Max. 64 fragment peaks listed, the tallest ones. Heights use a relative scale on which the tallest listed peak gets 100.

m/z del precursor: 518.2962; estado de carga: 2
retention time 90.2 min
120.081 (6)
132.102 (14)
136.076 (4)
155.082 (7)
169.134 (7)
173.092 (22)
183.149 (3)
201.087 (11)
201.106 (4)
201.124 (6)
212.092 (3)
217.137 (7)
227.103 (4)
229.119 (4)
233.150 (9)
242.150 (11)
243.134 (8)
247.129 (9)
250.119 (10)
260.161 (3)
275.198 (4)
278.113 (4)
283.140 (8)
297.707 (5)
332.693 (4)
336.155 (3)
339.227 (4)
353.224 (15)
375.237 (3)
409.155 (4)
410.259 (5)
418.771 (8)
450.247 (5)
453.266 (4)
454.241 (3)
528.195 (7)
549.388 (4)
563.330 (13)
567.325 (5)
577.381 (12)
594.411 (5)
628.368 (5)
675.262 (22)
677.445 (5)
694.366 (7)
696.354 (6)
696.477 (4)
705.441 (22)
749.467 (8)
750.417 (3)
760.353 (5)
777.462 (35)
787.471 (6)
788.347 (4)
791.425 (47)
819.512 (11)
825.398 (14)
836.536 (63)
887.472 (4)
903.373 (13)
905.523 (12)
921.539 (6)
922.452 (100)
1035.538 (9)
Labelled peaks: 132.102 is y1 +L; 233.150 is y2 +T; 242.150 is y4^2+ +LH; 921.539 is y8; 887.472 is b8-17
Peptide call: NPDLLLHTL
Reliability: 65%
Other candidates: another sequence or form - 35%
Probable co-eluting peptide: AEPRLPLQL/2 at m/z 518.81, with 201.087 is b2; 260.161 is y2; 454.241 is b4; 567.325 is b5; 777.462 is b7; 836.536 is y7; 905.523 is b8

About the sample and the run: Taxon: Homo sapiens. Experimental condition: material: primary tumor tissue (large intestine); clinical group: colorectal adenocarcinoma; extract: HLA class I peptides (W6/32 immunoprecipitation). The peptides were not produced by a protease digestion step. The spectra were recorded on Orbitrap Ascend.